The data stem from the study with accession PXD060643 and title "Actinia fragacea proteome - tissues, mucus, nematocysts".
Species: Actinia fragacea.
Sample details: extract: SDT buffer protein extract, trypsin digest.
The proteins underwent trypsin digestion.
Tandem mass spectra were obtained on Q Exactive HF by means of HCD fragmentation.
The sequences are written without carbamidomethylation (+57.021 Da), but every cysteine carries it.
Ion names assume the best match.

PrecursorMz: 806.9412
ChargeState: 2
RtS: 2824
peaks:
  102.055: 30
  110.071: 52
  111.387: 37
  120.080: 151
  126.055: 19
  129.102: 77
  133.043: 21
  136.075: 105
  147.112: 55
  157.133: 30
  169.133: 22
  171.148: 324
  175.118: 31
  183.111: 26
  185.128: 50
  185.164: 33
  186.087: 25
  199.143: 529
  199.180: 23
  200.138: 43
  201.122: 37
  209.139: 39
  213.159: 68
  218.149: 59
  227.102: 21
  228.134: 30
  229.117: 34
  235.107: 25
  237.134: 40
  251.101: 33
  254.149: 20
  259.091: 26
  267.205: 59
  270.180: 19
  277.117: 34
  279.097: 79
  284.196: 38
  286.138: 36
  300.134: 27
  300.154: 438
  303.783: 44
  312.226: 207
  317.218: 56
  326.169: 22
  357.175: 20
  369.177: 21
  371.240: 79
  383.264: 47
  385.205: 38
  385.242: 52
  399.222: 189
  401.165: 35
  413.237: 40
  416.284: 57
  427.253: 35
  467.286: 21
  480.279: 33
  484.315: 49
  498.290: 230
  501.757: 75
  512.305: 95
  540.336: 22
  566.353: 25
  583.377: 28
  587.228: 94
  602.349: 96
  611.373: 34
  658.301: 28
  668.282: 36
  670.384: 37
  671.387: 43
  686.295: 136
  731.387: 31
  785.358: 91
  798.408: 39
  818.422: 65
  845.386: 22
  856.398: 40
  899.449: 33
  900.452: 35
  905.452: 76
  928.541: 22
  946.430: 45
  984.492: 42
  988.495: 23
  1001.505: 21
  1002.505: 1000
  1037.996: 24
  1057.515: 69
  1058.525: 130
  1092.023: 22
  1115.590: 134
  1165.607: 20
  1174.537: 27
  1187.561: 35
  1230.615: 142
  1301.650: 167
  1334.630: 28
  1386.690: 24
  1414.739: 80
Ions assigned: {"147.11": "y(1) +K", "218.15": "y(2) +A", "317.22": "y(3) +V", "416.28": "y(4) +V", "602.35": "y(6) +GE", "731.39": "y(7) +E", "818.42": "y(8) +S", "905.45": "y(9) +S", "1002.51": "y(10) +P", "501.76": "y(10)^2", "1115.59": "y(11) +L", "1230.62": "y(12) +D", "1301.65": "y(13) +A", "1414.74": "y(14) +I", "199.14": "b(2) +VV", "312.23": "b(3) +I", "383.26": "b(4) +A", "498.29": "b(5) +D", "611.37": "b(6) +L", "129.10": "y(1)-H2O", "200.14": "y(2)-H2O", "201.12": "y(2)-NH3", "984.49": "y(10)-H2O", "480.28": "b(5)-H2O", "171.15": "a(2)", "583.38": "a(6)", "157.13": "internal IA-CO", "185.13": "internal IA", "185.16": "internal VI-CO", "213.16": "internal VI", "229.12": "internal DL", "270.18": "internal VVA", "284.20": "internal VIA", "286.14": "internal GEV", "300.15": "internal IAD", "326.17": "internal DLP", "385.21": "internal LPSS", "399.22": "internal VIAD", "401.17": "internal PSSE", "413.24": "internal IADL", "587.23": "internal PSSEGE", "102.06": "imm E"}
Call: VVIADLPSSEGEVVAK
Est. probability: 0.99
Close rivals: none
Modified residues: none
Calculated monoisotopic mass: 1611.8720 Da
Error: -2.5 ppm
Cleavages seen: 13 of 15
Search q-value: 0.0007
Precursor neutral mass: 1611.868 Da